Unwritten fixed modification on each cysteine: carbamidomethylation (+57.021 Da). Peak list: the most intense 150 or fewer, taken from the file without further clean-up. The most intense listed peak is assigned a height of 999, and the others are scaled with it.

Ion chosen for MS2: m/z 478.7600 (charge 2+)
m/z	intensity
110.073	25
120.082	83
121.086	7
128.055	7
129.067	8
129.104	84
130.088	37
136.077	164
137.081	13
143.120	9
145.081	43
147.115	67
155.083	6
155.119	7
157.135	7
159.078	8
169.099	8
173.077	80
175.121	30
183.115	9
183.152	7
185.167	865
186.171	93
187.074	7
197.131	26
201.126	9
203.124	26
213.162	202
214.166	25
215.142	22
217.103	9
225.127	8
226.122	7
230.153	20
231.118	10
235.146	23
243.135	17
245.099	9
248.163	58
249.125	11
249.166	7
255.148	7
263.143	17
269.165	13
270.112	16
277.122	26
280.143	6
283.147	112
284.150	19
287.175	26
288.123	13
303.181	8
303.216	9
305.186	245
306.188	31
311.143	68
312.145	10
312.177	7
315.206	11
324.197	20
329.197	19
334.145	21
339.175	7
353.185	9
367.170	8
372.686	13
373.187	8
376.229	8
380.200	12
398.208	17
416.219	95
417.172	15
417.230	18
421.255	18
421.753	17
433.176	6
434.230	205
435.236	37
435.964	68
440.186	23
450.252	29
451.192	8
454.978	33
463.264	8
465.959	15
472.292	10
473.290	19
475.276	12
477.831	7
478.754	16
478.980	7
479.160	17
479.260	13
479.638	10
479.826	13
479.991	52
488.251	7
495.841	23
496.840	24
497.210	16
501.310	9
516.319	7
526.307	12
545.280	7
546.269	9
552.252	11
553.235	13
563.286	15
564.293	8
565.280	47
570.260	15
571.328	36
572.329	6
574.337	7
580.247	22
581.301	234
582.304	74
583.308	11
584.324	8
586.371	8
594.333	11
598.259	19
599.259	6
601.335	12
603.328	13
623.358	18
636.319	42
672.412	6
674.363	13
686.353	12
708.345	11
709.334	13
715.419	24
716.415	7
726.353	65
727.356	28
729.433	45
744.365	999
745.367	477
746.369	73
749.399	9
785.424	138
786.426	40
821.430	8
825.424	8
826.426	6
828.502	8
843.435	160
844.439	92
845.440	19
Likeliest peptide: LVYFQ(+0.98)GTK
Match probability: 55%
Lower-ranked matches: -
Ions assigned:
* 147.115 = y1 +K
* 248.163 = y2 +T
* 305.186 = y3 +G
* 434.230 = y4 +Q(+0.98)
* 581.301 = y5 +F
* 744.365 = y6 +Y
* 372.686 = y6++
* 843.435 = y7 +V
* 213.162 = b2 +LV
* 376.229 = b3 +Y
* 129.104 = y1-H2O
* 130.088 = y1-NH3
* 230.153 = y2-H2O
* 287.175 = y3-H2O
* 416.219 = y4-H2O
* 563.286 = y5-H2O
* 726.353 = y6-H2O
* 825.424 = y7-H2O
* 185.167 = a2
* 159.078 = int GT
* 187.074 = int Q(+0.98)G
* 235.146 = int VY-CO
* 249.125 = int FQ(+0.98)-CO
* 263.143 = int VY
* 270.112 = int Q(+0.98)GT-H2O
* 277.122 = int FQ(+0.98)
* 283.147 = int YF-CO
* 288.123 = int Q(+0.98)GT
* 311.143 = int YF
* 334.145 = int FQ(+0.98)G
* 440.186 = int YFQ(+0.98)
* 497.210 = int YFQ(+0.98)G
* 120.082 = imm. F
* 136.077 = imm. Y
* 121.086 = imm. F isotope
* 137.081 = imm. Y isotope
* 186.171 = a2 isotope
* 214.166 = b2 isotope
* 249.166 = y2 isotope
* 284.150 = int YF-CO isotope
* 306.188 = y3 isotope
* 312.145 = int YF isotope
* 373.187 = y6++ isotope
* 435.236 = y4 isotope
* 564.293 = y5-H2O isotope
* 582.304 = y5 isotope
* 583.308 = y5 2nd isotope
* 727.356 = y6-H2O isotope
* 745.367 = y6 isotope
* 746.369 = y6 2nd isotope
* 826.426 = y7-H2O isotope
* 844.439 = y7 isotope
* 845.440 = y7 2nd isotope

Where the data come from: The sample was taken from Homo sapiens. Protease used: trypsin. Spectra were acquired by HCD fragmentation.